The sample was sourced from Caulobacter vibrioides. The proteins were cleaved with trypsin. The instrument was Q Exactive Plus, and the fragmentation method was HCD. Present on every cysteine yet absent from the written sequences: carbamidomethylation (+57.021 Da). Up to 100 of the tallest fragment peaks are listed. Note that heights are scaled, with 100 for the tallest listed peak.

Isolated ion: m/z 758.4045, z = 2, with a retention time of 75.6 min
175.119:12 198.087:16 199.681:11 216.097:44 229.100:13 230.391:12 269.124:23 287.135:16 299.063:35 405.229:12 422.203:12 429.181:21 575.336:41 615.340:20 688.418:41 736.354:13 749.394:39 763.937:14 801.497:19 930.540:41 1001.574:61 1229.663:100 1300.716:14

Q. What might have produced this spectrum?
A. QSAPMAEILGLMVR - near certain, 99%

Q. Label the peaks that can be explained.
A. 175.119 -> y1, 198.087 -> b2-H2O, 216.097 -> b2, 229.100 -> internal PM, 269.124 -> b3-H2O, 287.135 -> b3, 405.229 -> y3, 429.181 -> internal PMAE, 575.336 -> y5, 615.340 -> y11++, 688.418 -> y6, 749.394 -> prec-H2O++, 801.497 -> y7, 930.540 -> y8, 1001.574 -> y9, 1229.663 -> y11, 1300.716 -> y12

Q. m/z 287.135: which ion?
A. m/z 287.135 is assigned as b3, that is, the first 3 residues (QSA), charge 1+.